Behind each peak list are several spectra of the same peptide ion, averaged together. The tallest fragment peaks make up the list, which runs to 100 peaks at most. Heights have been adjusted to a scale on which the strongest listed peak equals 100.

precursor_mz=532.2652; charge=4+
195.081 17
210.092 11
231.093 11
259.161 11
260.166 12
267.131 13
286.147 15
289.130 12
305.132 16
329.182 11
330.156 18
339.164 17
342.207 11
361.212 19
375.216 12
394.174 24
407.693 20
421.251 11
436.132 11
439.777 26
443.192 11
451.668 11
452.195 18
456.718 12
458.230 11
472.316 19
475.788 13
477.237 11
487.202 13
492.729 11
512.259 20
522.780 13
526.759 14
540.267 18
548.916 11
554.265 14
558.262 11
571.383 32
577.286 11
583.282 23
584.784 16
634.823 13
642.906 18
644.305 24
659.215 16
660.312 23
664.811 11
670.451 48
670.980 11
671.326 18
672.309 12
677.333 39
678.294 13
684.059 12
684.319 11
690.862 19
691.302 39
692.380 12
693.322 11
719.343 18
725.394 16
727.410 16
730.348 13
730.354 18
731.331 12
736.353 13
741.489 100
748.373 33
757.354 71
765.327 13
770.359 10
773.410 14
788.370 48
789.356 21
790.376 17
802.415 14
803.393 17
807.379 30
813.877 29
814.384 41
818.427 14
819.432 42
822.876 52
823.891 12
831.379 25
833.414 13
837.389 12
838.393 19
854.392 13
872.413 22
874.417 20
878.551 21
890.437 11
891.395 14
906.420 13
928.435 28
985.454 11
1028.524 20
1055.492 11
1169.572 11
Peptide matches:
1) VWPVMGAGYHTIHHTTYR: 99%
Mods: none; Monoisotopic mass: 2125.0316 Da; Matched intensity: 24%; Cleavages seen: 11 of 17
Annotation: 286.147 b2; 330.156 y5-18^2; 339.164 y5^2; 407.693 y6^2; 540.267 y4; 548.916 y14^3; 583.282 y9^2; 660.312 y5-17; 664.811 y10^2; 677.333 y5; 684.319 y11-18^2; 693.322 y11^2; 757.354 y13^2; 813.877 y14-18^2; 814.384 y6; 822.876 y14^2; 872.413 y15^2; 1028.524 y8

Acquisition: organism=Zea mays. Frag. method: CID.